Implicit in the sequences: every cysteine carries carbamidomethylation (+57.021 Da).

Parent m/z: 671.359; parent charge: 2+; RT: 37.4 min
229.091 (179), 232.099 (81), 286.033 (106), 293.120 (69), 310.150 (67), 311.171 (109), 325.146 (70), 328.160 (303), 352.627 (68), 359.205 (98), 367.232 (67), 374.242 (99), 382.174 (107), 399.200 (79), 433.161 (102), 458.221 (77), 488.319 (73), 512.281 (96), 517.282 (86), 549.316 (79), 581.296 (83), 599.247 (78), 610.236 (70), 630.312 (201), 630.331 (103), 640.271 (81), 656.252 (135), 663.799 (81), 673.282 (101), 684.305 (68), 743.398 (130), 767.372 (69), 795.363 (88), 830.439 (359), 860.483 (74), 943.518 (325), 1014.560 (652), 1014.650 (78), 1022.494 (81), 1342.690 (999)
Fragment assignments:
229.091 b2
310.150 b3-H2O
328.160 b3
382.174 b4-NH3
399.200 b4
512.281 b5
581.296 b6-H2O
630.312 y6
743.398 y7
830.439 y8
943.518 y9
1014.560 y10
Assignment: NNVALSLNSAPNK 0.99
PTMs: none
Molecular formula: C56H96N18O20
Calculated monoisotopic mass: 1340.7048 Da
Matched intensity: 44%
Bond coverage: 6 of 12
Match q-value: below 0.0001
Precursor neutral mass: 1340.703 Da

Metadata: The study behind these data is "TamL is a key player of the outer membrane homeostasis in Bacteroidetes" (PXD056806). Organism: Flavobacterium johnsoniae. Conditions of this sample: medium: CYE medium. Peptides were produced with trypsin as the protease. The experiment used timsTOF Pro as its mass spectrometer.